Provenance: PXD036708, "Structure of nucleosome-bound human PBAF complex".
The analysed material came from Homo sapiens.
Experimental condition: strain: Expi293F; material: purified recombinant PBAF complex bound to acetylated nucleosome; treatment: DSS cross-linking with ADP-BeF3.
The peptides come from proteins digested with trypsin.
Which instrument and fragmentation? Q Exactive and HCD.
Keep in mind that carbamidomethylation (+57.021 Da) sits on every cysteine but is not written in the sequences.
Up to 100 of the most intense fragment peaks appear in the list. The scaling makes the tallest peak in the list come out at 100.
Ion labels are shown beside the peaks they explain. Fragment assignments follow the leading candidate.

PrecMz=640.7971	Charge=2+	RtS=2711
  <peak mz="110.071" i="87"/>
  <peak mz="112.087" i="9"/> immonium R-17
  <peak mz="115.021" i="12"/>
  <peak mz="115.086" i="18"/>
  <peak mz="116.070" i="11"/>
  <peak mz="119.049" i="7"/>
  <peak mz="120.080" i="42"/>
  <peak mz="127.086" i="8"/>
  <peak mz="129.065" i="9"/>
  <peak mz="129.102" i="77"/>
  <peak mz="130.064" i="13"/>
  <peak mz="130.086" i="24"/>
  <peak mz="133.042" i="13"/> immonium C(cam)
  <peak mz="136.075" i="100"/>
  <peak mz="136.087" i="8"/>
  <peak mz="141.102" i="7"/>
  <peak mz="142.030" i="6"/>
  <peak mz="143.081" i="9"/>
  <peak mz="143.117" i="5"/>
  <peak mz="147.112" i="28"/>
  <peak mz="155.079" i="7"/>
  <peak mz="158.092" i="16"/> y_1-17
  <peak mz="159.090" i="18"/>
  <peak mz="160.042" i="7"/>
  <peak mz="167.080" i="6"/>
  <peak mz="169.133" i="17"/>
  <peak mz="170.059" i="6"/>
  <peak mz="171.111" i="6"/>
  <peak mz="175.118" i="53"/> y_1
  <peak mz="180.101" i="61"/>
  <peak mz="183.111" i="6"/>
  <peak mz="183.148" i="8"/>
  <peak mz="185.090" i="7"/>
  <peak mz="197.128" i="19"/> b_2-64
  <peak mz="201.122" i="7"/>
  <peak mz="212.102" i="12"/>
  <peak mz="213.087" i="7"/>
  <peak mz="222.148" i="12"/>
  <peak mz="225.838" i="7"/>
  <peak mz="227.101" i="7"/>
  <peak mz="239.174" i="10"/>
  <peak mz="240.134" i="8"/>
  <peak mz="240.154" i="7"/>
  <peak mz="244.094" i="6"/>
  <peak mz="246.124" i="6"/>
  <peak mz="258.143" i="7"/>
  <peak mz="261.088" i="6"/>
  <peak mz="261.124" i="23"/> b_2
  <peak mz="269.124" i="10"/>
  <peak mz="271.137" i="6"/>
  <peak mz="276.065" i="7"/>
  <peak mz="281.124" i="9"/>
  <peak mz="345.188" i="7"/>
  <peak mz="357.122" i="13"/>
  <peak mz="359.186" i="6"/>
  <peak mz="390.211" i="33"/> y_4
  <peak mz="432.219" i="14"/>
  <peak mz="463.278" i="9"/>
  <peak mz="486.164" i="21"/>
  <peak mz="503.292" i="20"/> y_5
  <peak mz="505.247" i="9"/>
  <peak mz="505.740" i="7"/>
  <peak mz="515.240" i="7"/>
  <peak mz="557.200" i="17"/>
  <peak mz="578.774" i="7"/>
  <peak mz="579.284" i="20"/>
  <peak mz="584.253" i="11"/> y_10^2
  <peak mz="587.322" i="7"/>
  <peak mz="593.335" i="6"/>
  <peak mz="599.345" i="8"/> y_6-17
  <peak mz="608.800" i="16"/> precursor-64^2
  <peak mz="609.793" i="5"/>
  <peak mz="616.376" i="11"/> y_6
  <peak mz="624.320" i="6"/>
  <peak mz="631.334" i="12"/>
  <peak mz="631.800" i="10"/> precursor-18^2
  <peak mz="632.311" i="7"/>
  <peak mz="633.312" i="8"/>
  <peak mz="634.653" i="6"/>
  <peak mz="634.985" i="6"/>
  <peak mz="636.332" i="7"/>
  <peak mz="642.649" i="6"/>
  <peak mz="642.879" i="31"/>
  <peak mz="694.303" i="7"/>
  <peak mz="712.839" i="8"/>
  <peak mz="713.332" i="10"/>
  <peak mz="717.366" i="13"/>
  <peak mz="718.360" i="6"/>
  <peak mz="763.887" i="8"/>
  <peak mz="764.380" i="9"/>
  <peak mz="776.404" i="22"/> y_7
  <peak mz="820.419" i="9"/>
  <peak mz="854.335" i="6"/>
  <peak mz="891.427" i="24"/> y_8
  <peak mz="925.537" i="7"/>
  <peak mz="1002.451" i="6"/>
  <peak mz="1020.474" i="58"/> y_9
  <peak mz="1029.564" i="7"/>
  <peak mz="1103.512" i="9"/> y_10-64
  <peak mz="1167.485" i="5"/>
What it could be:
1. IM[Oxidation]EDCLLGGTR (prob. 99%)
PTMs: oxidation on M2 | Mass error: -8.1 ppm | Bond coverage: 8 of 10 | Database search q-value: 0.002 | From protein: Nuclear factor related to kappa-B-binding protein (NFRKB, Q6P4R8)